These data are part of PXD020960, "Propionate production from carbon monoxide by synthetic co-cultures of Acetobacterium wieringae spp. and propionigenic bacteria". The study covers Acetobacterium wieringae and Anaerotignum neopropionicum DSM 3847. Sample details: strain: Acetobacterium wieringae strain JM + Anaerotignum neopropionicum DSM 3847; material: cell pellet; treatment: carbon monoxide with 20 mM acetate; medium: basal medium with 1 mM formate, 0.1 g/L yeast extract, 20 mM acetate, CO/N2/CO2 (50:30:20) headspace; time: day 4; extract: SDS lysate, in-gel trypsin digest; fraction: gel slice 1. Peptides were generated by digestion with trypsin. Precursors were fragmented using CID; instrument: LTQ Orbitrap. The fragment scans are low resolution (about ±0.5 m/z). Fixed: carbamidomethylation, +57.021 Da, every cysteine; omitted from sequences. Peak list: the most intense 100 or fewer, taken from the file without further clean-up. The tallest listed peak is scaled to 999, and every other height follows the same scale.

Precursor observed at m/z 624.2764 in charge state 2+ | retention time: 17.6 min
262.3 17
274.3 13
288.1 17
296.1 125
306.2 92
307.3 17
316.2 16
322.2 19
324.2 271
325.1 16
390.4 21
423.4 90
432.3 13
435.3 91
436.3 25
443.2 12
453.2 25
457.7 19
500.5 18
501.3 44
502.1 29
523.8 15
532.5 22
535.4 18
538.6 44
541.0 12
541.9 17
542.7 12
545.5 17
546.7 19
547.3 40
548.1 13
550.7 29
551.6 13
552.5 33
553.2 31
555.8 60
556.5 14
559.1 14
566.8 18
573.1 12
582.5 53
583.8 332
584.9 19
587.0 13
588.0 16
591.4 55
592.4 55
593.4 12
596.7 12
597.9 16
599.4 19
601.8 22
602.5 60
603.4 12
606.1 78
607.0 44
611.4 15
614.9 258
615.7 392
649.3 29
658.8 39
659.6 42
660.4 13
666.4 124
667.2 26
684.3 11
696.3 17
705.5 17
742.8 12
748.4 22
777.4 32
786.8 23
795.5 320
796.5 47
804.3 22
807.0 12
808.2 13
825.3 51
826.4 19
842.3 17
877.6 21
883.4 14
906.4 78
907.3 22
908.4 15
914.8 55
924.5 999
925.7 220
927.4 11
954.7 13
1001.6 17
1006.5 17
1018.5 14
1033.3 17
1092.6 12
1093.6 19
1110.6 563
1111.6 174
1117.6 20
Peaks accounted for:
423.4 y3
552.5 y4
666.4 y5
795.5 y6
924.5 y7
1110.6 y8
324.2 b2
453.2 b3
582.5 b4
825.3 b6
649.3 y5-17
777.4 y6-18
906.4 y7-18
306.2 b2-18
435.3 b3-18
296.1 a2
615.7 prec-18(2+)
436.3 b3-18 iso1
667.2 y5 iso1
796.5 y6 iso1
826.4 b6 iso1
907.3 y7-18 iso1
925.7 y7 iso1
1111.6 y8 iso1
Leading candidate: HWEENETFR, probability 99%
Mods: none | Molecular formula: C55H74N16O18 | Theoretical neutral mass: 1246.5367 Da | Mass error: +1.2 ppm | Source protein: Leucine--tRNA ligase (leuS, A0A1F2PEZ4) | Precursor neutral mass: 1246.538 Da